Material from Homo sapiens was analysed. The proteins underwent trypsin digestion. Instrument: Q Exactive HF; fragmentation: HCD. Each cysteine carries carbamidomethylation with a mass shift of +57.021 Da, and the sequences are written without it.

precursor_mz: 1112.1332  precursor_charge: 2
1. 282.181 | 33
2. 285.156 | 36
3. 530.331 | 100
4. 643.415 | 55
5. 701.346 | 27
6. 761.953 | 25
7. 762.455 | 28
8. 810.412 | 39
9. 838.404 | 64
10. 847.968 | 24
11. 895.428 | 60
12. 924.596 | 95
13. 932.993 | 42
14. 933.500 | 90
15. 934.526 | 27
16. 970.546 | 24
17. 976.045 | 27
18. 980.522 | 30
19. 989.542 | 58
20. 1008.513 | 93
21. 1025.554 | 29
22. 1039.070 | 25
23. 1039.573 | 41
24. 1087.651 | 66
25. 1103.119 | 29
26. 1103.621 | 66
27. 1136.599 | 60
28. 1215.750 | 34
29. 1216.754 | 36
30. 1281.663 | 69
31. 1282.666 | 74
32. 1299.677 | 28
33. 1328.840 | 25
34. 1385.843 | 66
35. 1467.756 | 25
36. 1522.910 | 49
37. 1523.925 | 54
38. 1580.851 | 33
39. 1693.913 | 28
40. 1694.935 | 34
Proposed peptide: ITAASQEHGLKYPALIGNLVK (confidence 99%)
Precursor error: +4.3 ppm; Explained intensity: 91%; Cleavages seen: 12 of 20; Taxon: Homo sapiens; Observed mass: 2222.252 Da
Fragment ions: 282.181 [int PAL], 285.156 [int IGN], 530.331 [y5+], 643.415 [y6+], 701.346 [b7+], 761.953 [y14++], 762.455 [y14++ iso1], 810.412 [a8+], 838.404 [b8+], 895.428 [b9+], 924.596 [y9+], 932.993 [b18++], 933.500 [b18++ iso1], 980.522 [b19-H2O++], 989.542 [b19++], 1008.513 [b10+], 1039.070 [b20++], 1039.573 [b20++ iso1], 1087.651 [y10+], 1103.119 [precursor-H2O++], 1103.621 [precursor-NH3++], 1136.599 [b11+], 1215.750 [y11+], 1216.754 [y11+ iso1], 1281.663 [b12-H2O+], 1282.666 [b12-NH3+], 1299.677 [b12+], 1328.840 [y12+], 1385.843 [y13+], 1467.756 [b14+], 1522.910 [y14+], 1523.925 [y14+ iso1], 1580.851 [b15+], 1693.913 [b16+]